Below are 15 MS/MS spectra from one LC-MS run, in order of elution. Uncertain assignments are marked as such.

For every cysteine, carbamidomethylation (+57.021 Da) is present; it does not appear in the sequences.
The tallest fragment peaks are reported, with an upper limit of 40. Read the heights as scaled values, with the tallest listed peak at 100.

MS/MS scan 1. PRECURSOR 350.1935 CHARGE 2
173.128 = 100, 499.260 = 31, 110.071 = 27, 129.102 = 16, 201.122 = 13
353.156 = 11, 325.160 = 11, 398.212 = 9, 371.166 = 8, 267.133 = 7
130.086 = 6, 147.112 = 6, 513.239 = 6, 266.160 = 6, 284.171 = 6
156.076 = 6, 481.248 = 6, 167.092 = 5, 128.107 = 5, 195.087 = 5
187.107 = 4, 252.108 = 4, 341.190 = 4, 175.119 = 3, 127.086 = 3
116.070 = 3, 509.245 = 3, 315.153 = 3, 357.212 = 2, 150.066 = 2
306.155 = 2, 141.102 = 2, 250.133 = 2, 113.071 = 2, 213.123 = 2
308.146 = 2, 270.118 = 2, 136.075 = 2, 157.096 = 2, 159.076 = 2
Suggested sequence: SLTGGHK
Estimated confidence: 0.90
Molecular formula: C29H50N10O10 | Precursor mass error: +1.9 ppm | Explained intensity: 76% | Cleavages seen: 5 of 6 | Neutral mass: 698.372 Da
Fragment assignments:
| m/z | ion |
|---|---|
| 173.128 | a2 |
| 499.260 | y5 |
| 110.071 | immonium H |
| 129.102 | y1-H2O |
| 201.122 | b2 |
| 353.156 | internal-TGGH |
| 398.212 | y4 |
| 130.086 | y1-NH3 |
| 147.112 | y1 |
| 266.160 | y2-H2O |
| 284.171 | y2 |
| 481.248 | y5-H2O |
| 167.092 | internal-GH-CO |
| 195.087 | internal-GH |
| 252.108 | internal-GGH |
| 341.190 | y3 |
| 250.133 | y5^2+ |
| 159.076 | internal-TG |

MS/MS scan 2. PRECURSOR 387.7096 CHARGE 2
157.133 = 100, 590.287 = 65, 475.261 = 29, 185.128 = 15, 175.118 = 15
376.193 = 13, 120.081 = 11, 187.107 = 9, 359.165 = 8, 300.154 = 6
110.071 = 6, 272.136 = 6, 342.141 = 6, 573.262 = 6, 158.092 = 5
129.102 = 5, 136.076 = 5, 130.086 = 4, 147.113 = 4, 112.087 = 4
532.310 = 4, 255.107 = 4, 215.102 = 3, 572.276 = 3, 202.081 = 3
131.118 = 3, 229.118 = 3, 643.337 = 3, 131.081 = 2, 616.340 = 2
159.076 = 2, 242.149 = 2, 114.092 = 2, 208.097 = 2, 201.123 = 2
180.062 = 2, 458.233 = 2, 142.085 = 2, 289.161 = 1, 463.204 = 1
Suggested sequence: AIDVSNR
Estimated confidence: 0.85
Molecular formula: C31H55N11O12 | Precursor mass error: +1.9 ppm | Explained intensity: 81% | Cleavages seen: 5 of 6 | Neutral mass: 773.405 Da
Fragment assignments:
| m/z | ion |
|---|---|
| 157.133 | a2 |
| 590.287 | y5 |
| 475.261 | y4 |
| 185.128 | b2 |
| 175.118 | y1 |
| 376.193 | y3 |
| 187.107 | internal-VS |
| 359.165 | y3-NH3 |
| 300.154 | b3 |
| 272.136 | y2-NH3 |
| 573.262 | y5-NH3 |
| 158.092 | y1-NH3 |
| 112.087 | immonium R-NH3 |
| 215.102 | internal-DV |
| 572.276 | y5-H2O |
| 202.081 | internal-SN |
| 229.118 | internal-ID |
| 201.123 | internal-ID-CO |
| 458.233 | y4-NH3 |
| 289.161 | y2 |

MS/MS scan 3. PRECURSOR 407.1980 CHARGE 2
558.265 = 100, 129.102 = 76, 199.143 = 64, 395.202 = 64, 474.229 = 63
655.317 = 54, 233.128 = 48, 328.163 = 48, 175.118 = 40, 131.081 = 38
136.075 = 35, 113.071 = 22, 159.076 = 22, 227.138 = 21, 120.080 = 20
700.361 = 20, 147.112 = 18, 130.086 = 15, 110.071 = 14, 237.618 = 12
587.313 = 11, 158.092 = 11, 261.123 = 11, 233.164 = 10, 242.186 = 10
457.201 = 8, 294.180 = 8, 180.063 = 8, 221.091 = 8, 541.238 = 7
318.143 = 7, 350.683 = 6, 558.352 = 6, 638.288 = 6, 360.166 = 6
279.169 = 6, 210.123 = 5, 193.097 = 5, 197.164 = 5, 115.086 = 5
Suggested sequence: GTPYGYR
Estimated confidence: 0.60
Neutral mass: 812.381 Da
Fragment assignments:
| m/z | ion |
|---|---|
| 558.265 | y4 |
| 395.202 | y3 |
| 655.317 | y5 |
| 233.128 | internal-PY-CO |
| 328.163 | y5^2+ |
| 175.118 | y1 |
| 131.081 | a2 |
| 136.075 | immonium Y |
| 159.076 | b2 |
| 158.092 | y1-NH3 |
| 261.123 | internal-PY |
| 221.091 | internal-YG |
| 541.238 | y4-NH3 |
| 318.143 | internal-PYG |
| 638.288 | y5-NH3 |
| 193.097 | internal-YG-CO |

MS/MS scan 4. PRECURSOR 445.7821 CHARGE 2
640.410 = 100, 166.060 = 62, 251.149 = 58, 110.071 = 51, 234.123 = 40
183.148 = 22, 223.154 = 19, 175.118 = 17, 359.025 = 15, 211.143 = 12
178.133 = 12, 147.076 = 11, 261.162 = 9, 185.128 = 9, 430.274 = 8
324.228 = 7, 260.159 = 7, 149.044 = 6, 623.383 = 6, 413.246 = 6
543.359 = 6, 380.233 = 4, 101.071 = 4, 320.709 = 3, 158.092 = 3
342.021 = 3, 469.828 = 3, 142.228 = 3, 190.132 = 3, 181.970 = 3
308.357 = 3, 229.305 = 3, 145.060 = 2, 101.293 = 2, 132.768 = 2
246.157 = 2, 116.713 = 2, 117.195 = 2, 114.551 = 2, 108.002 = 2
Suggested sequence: IHPILAAR
Estimated confidence: 0.85
Molecular formula: C41H71N13O9 | Precursor mass error: -0.1 ppm | Explained intensity: 61% | Cleavages seen: 5 of 7 | Neutral mass: 889.550 Da
Fragment assignments:
| m/z | ion |
|---|---|
| 640.410 | y6 |
| 251.149 | b2 |
| 110.071 | immonium H |
| 183.148 | internal-PI-CO |
| 223.154 | a2 |
| 175.118 | y1 |
| 211.143 | internal-PI |
| 185.128 | internal-LA |
| 430.274 | y4 |
| 324.228 | internal-PIL |
| 623.383 | y6-NH3 |
| 413.246 | y4-NH3 |
| 543.359 | y5 |
| 320.709 | y6^2+ |
| 158.092 | y1-NH3 |
| 246.157 | y2 |

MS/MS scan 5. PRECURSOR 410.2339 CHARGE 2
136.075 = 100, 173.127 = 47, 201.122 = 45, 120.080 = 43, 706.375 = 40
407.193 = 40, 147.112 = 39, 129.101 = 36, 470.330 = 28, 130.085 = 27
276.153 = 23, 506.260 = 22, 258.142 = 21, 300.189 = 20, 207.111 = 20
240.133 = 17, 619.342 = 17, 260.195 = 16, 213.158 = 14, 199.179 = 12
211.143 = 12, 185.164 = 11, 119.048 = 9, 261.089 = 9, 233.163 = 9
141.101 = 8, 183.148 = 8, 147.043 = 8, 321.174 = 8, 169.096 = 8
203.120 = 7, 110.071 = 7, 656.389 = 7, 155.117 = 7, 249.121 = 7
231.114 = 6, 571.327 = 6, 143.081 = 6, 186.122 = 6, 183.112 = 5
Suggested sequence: ISLVMEK
Estimated confidence: 0.99
Molecular formula: C36H66N8O11S | Precursor mass error: -4.8 ppm | Explained intensity: 55% | Cleavages seen: 6 of 6 | Neutral mass: 818.453 Da
Fragment assignments:
| m/z | ion |
|---|---|
| 173.127 | a2 |
| 201.122 | b2 |
| 706.375 | y6 |
| 407.193 | y3 |
| 147.112 | y1 |
| 129.101 | y1-H2O |
| 130.085 | y1-NH3 |
| 276.153 | y2 |
| 506.260 | y4 |
| 258.142 | y2-H2O |
| 300.189 | internal-SLV |
| 619.342 | y5 |
| 213.158 | internal-LV |
| 185.164 | internal-LV-CO |
| 261.089 | internal-ME |
| 203.120 | internal-VM-CO |
| 231.114 | internal-VM |
| 183.112 | b2-H2O |

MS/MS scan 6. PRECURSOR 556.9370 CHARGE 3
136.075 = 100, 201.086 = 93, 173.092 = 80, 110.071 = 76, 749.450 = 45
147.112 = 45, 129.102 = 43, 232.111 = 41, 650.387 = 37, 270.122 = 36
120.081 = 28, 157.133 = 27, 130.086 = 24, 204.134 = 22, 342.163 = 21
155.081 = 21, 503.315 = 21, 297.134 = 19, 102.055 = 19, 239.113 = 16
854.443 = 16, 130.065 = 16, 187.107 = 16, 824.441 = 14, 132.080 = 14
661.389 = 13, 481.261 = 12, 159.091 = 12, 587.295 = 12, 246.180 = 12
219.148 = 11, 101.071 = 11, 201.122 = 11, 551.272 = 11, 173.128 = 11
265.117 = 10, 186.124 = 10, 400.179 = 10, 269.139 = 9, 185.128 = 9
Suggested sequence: none found
Neutral mass: 1667.789 Da

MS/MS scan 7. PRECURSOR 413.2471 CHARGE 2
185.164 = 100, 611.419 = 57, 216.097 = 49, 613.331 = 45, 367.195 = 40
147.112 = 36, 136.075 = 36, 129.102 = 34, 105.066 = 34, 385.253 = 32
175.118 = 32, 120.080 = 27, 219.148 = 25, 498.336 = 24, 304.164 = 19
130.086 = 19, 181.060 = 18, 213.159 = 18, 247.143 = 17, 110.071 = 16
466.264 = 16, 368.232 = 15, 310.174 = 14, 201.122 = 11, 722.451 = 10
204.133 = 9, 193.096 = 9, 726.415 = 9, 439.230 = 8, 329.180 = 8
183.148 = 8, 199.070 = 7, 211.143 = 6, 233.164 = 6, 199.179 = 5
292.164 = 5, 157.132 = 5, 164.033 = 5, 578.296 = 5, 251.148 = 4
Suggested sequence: VIFVGYK
Estimated confidence: 0.98
Molecular formula: C42H64N8O9 | Precursor mass error: +0.0 ppm | Explained intensity: 55% | Cleavages seen: 6 of 6 | Neutral mass: 824.480 Da
Fragment assignments:
| m/z | ion |
|---|---|
| 185.164 | a2 |
| 613.331 | y5 |
| 367.195 | y3 |
| 147.112 | y1 |
| 136.075 | immonium Y |
| 129.102 | y1-H2O |
| 120.080 | immonium F |
| 219.148 | internal-FV-CO |
| 304.164 | internal-FVG |
| 130.086 | y1-NH3 |
| 213.159 | b2 |
| 247.143 | internal-FV |
| 466.264 | y4 |
| 310.174 | y2 |
| 726.415 | y6 |
| 292.164 | y2-H2O |

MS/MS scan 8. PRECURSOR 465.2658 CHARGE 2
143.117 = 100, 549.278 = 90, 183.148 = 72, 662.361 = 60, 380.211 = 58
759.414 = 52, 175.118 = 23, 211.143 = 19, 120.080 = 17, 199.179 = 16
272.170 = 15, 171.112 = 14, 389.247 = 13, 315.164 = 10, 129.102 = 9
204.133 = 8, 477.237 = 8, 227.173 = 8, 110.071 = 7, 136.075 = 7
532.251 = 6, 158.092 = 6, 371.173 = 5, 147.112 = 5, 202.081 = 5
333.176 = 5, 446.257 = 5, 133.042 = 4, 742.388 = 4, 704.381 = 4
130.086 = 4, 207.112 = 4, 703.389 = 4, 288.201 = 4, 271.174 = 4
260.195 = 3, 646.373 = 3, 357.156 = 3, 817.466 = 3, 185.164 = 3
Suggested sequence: GIPLCTLR
Estimated confidence: 0.98
Molecular formula: C40H72N12O11S | Precursor mass error: +0.7 ppm | Explained intensity: 78% | Cleavages seen: 6 of 7 | Neutral mass: 928.517 Da
Fragment assignments:
| m/z | ion |
|---|---|
| 143.117 | a2 |
| 549.278 | y4 |
| 183.148 | internal-IP-CO |
| 662.361 | y5 |
| 380.211 | y6^2+ |
| 759.414 | y6 |
| 175.118 | y1 |
| 211.143 | internal-IP |
| 171.112 | b2 |
| 389.247 | y3 |
| 532.251 | y4-NH3 |
| 158.092 | y1-NH3 |
| 371.173 | internal-PLC |
| 133.042 | immonium C(cam) |
| 742.388 | y6-NH3 |
| 288.201 | y2 |
| 271.174 | y2-NH3 |

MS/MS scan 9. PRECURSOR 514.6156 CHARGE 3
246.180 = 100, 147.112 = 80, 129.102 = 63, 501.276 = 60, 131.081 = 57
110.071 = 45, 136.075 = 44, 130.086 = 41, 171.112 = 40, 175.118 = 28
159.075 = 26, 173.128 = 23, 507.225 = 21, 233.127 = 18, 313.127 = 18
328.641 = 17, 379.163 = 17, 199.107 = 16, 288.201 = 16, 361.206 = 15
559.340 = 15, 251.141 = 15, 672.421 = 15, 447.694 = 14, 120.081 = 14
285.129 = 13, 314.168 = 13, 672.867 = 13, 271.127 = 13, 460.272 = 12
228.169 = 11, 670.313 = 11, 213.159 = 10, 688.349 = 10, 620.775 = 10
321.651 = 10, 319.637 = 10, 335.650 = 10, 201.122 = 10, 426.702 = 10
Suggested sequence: not identified
Neutral mass: 1540.825 Da

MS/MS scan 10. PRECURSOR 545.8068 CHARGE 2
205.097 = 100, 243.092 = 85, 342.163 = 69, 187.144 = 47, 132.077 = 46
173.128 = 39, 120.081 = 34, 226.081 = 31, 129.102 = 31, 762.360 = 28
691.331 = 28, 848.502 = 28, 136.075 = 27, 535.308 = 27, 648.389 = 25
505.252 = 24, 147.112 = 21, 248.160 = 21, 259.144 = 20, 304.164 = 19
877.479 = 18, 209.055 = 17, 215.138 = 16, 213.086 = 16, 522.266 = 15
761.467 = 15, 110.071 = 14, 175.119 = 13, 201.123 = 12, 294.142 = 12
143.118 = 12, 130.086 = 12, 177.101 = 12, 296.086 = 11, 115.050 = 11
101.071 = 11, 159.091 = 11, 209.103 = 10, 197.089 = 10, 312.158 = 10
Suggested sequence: none found
Neutral mass: 1089.599 Da

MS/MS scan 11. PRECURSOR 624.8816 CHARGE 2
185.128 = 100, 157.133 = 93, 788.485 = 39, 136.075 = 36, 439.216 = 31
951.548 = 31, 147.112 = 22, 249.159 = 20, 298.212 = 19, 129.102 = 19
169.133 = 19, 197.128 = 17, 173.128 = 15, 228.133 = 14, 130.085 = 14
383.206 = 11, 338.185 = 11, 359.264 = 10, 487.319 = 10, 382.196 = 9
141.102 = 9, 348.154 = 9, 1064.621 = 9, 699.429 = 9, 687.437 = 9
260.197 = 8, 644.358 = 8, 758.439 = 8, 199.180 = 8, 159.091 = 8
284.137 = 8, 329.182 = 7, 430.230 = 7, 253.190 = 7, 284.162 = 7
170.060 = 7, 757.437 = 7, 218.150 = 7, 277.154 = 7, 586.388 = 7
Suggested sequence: not identified
Neutral mass: 1247.749 Da

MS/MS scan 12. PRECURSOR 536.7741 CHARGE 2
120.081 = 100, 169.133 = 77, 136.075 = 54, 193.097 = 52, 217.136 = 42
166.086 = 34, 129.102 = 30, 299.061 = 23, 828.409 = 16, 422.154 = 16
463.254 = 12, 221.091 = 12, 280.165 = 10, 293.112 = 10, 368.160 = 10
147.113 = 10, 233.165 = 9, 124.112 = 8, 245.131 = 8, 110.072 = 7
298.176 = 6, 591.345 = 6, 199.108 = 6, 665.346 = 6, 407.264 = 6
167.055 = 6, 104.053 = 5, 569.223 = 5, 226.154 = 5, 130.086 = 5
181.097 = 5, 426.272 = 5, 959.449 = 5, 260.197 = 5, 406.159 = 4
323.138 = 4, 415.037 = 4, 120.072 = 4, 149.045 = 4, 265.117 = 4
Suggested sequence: LMYEEFLK
Estimated confidence: 0.95
Molecular formula: C51H77N9O14S | Precursor mass error: +2.4 ppm | Explained intensity: 52% | Cleavages seen: 6 of 7 | Neutral mass: 1071.534 Da
Fragment assignments:
| m/z | ion |
|---|---|
| 120.081 | immonium F |
| 136.075 | immonium Y |
| 217.136 | a2 |
| 129.102 | y1-H2O |
| 828.409 | y6 |
| 422.154 | internal-YEE |
| 293.112 | internal-YE |
| 147.113 | y1 |
| 245.131 | b2 |
| 665.346 | y5 |
| 407.264 | y3 |
| 104.053 | immonium M |
| 569.223 | internal-YEEF |
| 130.086 | y1-NH3 |
| 959.449 | y7 |
| 260.197 | y2 |
| 406.159 | internal-EEF |
| 265.117 | internal-YE-CO |

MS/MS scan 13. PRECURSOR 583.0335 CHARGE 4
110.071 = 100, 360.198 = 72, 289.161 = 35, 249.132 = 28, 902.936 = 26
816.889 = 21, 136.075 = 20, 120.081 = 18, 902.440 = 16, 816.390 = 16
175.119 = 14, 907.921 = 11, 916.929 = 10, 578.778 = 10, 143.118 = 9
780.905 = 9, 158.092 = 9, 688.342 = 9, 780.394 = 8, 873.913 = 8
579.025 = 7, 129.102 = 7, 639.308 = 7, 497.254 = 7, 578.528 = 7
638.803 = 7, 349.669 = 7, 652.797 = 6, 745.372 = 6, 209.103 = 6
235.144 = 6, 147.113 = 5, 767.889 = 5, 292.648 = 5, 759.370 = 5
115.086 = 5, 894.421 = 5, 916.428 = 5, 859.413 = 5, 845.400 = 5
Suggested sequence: no reliable match
Neutral mass: 2328.105 Da

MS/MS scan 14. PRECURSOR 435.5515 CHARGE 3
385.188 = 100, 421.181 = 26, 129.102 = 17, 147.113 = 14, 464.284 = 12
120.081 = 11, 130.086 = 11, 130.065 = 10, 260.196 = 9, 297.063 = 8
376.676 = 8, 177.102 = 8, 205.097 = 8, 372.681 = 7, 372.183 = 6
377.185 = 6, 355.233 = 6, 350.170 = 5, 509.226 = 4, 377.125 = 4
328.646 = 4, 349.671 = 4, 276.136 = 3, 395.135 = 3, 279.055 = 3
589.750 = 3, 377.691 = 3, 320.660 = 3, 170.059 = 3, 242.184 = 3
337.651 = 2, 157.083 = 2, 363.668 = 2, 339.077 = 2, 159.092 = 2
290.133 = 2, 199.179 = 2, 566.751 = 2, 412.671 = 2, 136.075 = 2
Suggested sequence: no reliable match
Neutral mass: 1303.633 Da

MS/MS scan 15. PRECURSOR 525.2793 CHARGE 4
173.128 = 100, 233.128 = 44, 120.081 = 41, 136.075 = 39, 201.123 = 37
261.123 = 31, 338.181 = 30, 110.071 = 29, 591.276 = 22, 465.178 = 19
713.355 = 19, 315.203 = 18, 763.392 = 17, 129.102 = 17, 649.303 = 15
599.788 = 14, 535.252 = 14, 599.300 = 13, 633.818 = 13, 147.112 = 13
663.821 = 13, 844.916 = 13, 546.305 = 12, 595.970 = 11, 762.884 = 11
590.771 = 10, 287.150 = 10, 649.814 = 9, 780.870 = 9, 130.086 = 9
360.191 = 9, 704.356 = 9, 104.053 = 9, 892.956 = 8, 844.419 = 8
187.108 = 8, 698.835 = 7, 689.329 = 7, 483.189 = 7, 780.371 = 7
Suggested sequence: unknown
Neutral mass: 2097.088 Da

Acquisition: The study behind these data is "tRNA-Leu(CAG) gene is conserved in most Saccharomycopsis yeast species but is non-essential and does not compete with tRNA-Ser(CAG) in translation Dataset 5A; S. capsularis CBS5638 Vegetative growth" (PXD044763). Organism of origin: Saccharomycopsis capsularis. Sample details: strain: CBS5638; material: cells; time: 3 days (vegetative growth); medium: YPD agar. Digested with trypsin. Instrument: Q Exactive; fragmentation: HCD.